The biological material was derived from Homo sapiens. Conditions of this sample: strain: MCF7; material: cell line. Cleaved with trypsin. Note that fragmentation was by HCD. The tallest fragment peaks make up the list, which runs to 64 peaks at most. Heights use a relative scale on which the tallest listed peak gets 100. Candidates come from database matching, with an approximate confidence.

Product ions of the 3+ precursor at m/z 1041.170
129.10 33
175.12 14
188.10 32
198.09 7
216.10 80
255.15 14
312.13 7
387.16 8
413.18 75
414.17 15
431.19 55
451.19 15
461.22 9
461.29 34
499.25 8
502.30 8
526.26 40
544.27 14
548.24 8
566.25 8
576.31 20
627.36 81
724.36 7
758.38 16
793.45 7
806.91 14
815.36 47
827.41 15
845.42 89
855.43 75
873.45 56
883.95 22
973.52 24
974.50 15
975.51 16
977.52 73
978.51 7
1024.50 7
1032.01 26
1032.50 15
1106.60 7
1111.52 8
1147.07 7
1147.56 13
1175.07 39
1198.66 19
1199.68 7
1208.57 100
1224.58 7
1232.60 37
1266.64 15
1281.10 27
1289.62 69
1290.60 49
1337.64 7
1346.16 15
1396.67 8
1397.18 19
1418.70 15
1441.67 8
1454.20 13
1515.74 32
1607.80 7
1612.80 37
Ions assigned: 461.29 is y(3)+, 576.31 is y(4)+, 845.42 is y(7)+, 973.52 is y(8)+, 1607.80 is y(14)+, 1032.01 is y(18)++, 1175.07 is y(21)++, 1232.60 is y(22)++, 1289.62 is y(23)++, 1346.16 is y(24)++, 1396.67 is y(25)++, 216.10 is b(2)+, 431.19 is b(4)+, 544.27 is b(5)+, 129.10 is y(1)-H2O+, 827.41 is y(7)-H2O+, 1281.10 is y(23)-NH3++, 1337.64 is y(24)-NH3++, 198.09 is b(2)-H2O+, 312.13 is b(3)-H2O+, 413.18 is b(4)-H2O+, 414.17 is b(4)-NH3+, 526.26 is b(5)-H2O+, 188.10 is a(2)+, 1397.18 is y(25)++ iso1
Candidate sequences:
1) NTNTINN(deam)GTQQQAQSMTTTIKPGDDWKK, 85%
Chemical formula: C129H209N39O49S
Protein match: Probable ATP-dependent RNA helicase DDX6 (DDX6, P26196)
Measured neutral mass: 3120.488 Da
Order not fixed by the main ion series: N1-T2, G8-Q10, Q11-Q14, S15-I20, P22-D24, W26-K28